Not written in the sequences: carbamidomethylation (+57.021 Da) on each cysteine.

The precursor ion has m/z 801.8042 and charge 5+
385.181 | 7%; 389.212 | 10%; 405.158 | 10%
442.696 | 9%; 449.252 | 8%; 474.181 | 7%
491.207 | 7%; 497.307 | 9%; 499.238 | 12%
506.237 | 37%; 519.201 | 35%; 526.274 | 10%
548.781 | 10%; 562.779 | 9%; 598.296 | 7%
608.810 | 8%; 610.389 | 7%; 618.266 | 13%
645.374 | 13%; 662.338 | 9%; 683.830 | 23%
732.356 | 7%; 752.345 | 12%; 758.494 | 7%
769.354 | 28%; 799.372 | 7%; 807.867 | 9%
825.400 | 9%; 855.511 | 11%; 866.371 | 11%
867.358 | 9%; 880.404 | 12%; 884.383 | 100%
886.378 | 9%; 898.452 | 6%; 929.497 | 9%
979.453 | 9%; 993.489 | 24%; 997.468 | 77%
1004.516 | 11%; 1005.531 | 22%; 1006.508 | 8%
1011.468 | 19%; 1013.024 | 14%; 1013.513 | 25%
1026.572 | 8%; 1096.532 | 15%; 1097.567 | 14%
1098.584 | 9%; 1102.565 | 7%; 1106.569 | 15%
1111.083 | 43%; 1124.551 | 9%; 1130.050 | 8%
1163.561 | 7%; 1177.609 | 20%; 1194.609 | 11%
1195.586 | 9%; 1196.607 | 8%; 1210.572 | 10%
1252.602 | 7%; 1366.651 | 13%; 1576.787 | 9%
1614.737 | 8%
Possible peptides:
* GIPLWQHYADIAGNPIPHTLPVPCFNVIN(+0.98)GGEHAGNK, probability 90%
Mods: deamidation on N29
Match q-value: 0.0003
Protein match: phosphopyruvate hydratase (PHATRDRAFT_bd1572, B7S3N7)
Annotation: 389.212 = y4+, 526.274 = y5+, 769.354 = y8+, 385.181 = y8++, 884.383 = y9+, 442.696 = y9++, 997.468 = y10+, 499.238 = y10++, 1096.532 = y11+, 1210.572 = y12+, 1614.737 = y15+, 807.867 = y15++, 1130.050 = y21++, 866.371 = y9-H2O+, 867.358 = y9-NH3+, 979.453 = y10-H2O+, 1163.561 = b10-H2O+, 405.158 = PCF internal, 449.252 = IPHT internal, 519.201 = PCFN internal, 618.266 = PCFNV internal, 645.374 = PHTLPV internal, 662.338 = PLWQH internal, 825.400 = PLWQHY internal

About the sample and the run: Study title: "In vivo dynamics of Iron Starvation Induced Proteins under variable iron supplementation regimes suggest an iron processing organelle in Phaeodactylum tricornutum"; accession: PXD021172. The specimen is from Phaeodactylum tricornutum. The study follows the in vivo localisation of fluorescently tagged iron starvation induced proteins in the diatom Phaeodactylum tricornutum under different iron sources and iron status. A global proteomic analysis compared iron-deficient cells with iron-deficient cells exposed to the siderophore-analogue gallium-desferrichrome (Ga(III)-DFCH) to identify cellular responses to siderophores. Peptides were generated by digestion with trypsin. Instrument: Q Exactive Plus.